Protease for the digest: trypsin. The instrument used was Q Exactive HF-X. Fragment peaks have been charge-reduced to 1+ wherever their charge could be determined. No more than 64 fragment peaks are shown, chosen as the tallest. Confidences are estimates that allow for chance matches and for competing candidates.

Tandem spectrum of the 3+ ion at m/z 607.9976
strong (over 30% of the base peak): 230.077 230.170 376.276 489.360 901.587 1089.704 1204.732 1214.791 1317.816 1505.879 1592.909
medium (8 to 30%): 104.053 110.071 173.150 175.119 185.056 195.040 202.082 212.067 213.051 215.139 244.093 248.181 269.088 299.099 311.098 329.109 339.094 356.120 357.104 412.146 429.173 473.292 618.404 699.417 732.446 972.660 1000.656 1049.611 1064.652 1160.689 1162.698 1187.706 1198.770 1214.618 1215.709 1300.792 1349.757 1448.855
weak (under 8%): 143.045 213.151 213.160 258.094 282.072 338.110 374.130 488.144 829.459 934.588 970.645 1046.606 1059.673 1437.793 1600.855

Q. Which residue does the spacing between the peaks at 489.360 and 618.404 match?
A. Gap 129.044: glutamate (E), residue mass 129.043.

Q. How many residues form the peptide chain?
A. Residues: 12.

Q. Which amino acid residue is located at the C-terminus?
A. That is lysine (K).

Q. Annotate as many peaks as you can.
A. {"y1": 376.276, "y2": 489.360, "y3": 618.404, "y4": 732.446, "y5": 1089.704, "y6": 1204.732, "y7": 1317.816, "y8": 1448.855, "y9": 1505.879, "y10": 1592.909, "b2": 230.077, "b4": 374.130, "y6-NH3": 1187.706, "y7-NH3": 1300.792, "b2-H2O": 212.067, "b2-NH3": 213.051, "b3-H2O": 299.099, "b4-H2O": 356.120, "b4-NH3": 357.104, "b5-NH3": 488.144, "a2": 202.082, "int(NE)": 244.093, "int(DK[+229.1629])": 473.292, "immonium M": 104.053, "whole tag": 230.170}

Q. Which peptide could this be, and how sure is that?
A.
1) DNSGMIDK[+229.1629]NELK[+229.1629] | firm

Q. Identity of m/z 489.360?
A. The peak at m/z 489.360 is y2: the last 2 residues (LK), charge 1+.

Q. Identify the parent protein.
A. Programmed cell death protein 6 (PDCD6, O75340), residues 105 to 116.

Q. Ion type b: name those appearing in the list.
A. b2 and b4.

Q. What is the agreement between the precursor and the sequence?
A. The theoretical m/z is 607.9975, which gives an error of +0.1 ppm.